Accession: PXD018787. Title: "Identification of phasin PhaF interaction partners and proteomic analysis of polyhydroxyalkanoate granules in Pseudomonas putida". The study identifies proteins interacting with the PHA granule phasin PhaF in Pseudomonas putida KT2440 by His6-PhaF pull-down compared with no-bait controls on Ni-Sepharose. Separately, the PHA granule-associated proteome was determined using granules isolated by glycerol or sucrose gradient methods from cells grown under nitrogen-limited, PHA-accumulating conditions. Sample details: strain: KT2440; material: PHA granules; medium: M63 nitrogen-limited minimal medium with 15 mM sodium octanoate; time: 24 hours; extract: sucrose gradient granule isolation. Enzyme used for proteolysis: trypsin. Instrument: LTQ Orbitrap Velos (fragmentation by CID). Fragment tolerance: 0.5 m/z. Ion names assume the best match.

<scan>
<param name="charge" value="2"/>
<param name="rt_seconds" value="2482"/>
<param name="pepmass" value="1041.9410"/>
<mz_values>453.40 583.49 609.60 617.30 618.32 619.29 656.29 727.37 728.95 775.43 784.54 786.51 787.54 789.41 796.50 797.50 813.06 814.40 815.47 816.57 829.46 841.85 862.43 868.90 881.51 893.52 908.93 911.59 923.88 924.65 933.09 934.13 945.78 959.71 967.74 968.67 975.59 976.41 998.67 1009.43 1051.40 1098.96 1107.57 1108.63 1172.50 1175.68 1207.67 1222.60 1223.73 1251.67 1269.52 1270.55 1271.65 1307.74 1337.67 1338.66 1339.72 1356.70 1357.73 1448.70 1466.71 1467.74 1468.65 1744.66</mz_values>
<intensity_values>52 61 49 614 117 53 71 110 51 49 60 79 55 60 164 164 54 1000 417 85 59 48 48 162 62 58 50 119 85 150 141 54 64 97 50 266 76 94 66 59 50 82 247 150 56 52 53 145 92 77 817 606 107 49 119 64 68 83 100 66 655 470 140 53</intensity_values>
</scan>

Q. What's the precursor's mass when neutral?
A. 2081.867 Da; that is (m/z − 1.00728) times 2.

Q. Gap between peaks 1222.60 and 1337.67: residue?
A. For a gap of 115.07, the match is aspartate (D), with residue mass 115.03.

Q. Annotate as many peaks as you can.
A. 617.30 [y6+], 976.41 [y9+ +DDE], 1172.50 [y11+ +PV], 1269.52 [y12+ +P], 1356.70 [y13+ +S], 656.29 [b5+], 727.37 [b6+ +A], 814.40 [b7+ +S], 911.59 [b8+ +P], 1107.57 [b10+ +PV], 1222.60 [b11+ +D], 1337.67 [b12+ +D], 1466.71 [b13+ +E], 933.09 [b17++], 968.67 [b18++ +A], 1251.67 [y12-H2O+], 796.50 [b7-H2O+], 893.52 [b8-H2O+], 1448.70 [b13-H2O+], 786.51 [a7+], 618.32 [y6+ isotope], 815.47 [b7+ isotope], 1108.63 [b10+ isotope], 1223.73 [b11+ isotope], 1270.55 [y12+ isotope], 1467.74 [b13+ isotope]

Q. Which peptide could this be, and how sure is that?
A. {"RPWSEASPPVDDEPGDEAE": 0.99}

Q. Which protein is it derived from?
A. Lipoprotein (PP_1146, Q88NQ9), residues 213 to 231.

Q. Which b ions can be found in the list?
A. b5, b6, b7, b8, b10, b11, b12, b13, b17 and b18.